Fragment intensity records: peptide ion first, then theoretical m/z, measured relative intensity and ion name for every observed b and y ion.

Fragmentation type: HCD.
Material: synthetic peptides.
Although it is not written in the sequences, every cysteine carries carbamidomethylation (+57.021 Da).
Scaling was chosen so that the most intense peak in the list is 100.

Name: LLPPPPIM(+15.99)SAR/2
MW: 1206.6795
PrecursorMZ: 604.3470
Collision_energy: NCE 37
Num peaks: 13
175.12 4 y1
227.18 7 b2
333.19 2 y3
345.68 20 y6^2+
394.21 100 y7^2+
442.74 90 y8^2+
480.22 3 y4
491.26 34 y9^2+
593.31 2 y5
690.36 26 y6
787.41 54 y7
884.47 19 y8
981.52 7 y9

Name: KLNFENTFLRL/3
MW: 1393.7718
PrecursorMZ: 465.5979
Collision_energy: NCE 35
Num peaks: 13
132.10 5 y1
242.19 5 b2
274.68 6 y4^2+
288.20 49 y2
356.23 13 b3
401.29 100 y3
424.22 2 b7^2+
503.30 18 b4
548.36 54 y4
632.34 12 b5
649.40 14 y5
763.45 9 y6
847.43 2 b7

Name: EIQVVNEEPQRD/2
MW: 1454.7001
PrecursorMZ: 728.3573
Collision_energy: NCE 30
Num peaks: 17
243.13 11 b2
290.15 10 y2
371.19 66 b3
418.20 2 y3
444.20 1 y7^2+
470.26 29 b4
493.73 1 y8^2+
515.26 70 y4
569.33 7 b5
607.29 6 y10^2+
644.30 29 y5
773.34 23 y6
812.41 3 b7
887.39 100 y7
986.45 99 y8
1085.52 51 y9
1213.58 19 y10

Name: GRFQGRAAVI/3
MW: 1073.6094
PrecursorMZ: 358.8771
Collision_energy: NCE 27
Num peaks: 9
132.10 40 y1
214.13 2 b2
231.17 2 y2
351.69 12 b6^2+
387.21 16 b7^2+
422.73 100 b8^2+
472.26 66 b9^2+
489.26 2 b4
844.45 5 b8

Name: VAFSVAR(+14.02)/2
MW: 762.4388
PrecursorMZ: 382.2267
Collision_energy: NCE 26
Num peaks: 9
171.11 32 b2
189.13 6 y1
260.17 6 y2
297.17 8 y5^2+
359.24 14 y3
405.21 2 b4
446.27 49 y4
593.34 100 y5
664.38 45 y6

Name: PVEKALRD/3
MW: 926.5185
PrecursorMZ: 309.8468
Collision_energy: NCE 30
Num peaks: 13
134.04 1 y1
197.13 24 b2
263.16 2 b5^2+
290.15 23 y2
301.68 15 y5^2+
326.17 12 b3
366.21 6 y6^2+
403.23 64 y3
415.74 8 y7^2+
454.27 1 b4
474.27 100 y4
602.36 50 y5
731.40 27 y6

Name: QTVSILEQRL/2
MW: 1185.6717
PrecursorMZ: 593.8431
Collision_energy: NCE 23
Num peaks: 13
132.10 6 y1
230.11 21 b2
288.20 8 y2
329.18 8 b3
416.21 5 b4
416.26 19 y3
429.76 5 y7^2+
528.30 16 b9^2+
545.30 48 y4
658.39 100 y5
771.47 26 y6
858.50 63 y7
957.57 42 y8

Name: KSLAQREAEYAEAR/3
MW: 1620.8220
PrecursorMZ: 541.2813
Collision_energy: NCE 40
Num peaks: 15
175.12 21 y1
216.13 2 b2
246.16 48 y2
375.20 3 y3
446.24 8 y4
507.27 1 b9^2+
547.76 3 y9^2+
609.30 14 y5
611.79 6 y10^2+
647.31 22 y11^2+
703.85 32 y12^2+
738.34 13 y6
747.37 100 y13^2+
809.38 10 y7
938.42 10 y8

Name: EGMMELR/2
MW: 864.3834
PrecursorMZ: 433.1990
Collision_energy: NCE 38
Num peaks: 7
175.12 74 y1
187.07 10 b2
288.20 100 y2
417.25 70 y3
548.29 81 y4
679.33 17 y5
736.35 15 y6

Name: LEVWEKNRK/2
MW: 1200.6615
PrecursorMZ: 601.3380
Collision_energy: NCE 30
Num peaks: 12
243.13 77 b2
303.21 5 y2
342.20 22 b3
417.26 14 y3
430.74 35 y6^2+
480.27 100 y7^2+
528.28 17 b4
544.80 34 y8^2+
545.35 17 y4
674.39 32 y5
860.47 60 y6
959.54 30 y7

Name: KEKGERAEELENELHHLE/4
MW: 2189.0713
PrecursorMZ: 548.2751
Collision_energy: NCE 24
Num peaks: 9
148.06 33 y1
535.26 67 y4
643.99 67 b16^3+
644.99 33 y16^3+
650.33 67 b11^2+
681.68 67 b17^3+
688.00 100 y17^3+
707.35 67 b12^2+
771.87 67 b13^2+

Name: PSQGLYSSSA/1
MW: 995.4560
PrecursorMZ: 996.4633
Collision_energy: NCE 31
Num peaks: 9
177.09 8 y2
185.09 10 b2
313.15 73 b3
351.15 10 y4
370.17 100 b4
483.26 87 b5
514.21 20 y5
646.32 41 b6
733.35 26 b7

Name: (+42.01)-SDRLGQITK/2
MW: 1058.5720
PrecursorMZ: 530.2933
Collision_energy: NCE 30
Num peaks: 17
147.11 53 y1
248.16 94 y2
350.17 12 b6^2+
361.24 13 y3
401.18 12 b3
406.72 3 b7^2+
408.26 32 y7^2+
457.24 36 b8^2+
465.77 4 y8^2+
489.30 2 y4
514.26 9 b4
546.32 12 y5
571.28 20 b5
659.41 8 y6
699.34 100 b6
812.43 94 b7
913.47 56 b8

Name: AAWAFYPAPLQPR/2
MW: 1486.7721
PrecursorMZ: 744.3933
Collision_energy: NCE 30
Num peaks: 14
175.12 1 y1
272.17 5 y2
329.16 18 b3
389.73 2 y7^2+
400.20 16 b4
471.26 1 y8^2+
547.27 8 b5
610.37 7 y5
681.40 3 y6
710.33 5 b6
778.46 100 y7
941.52 31 y8
1088.59 21 y9
1159.63 8 y10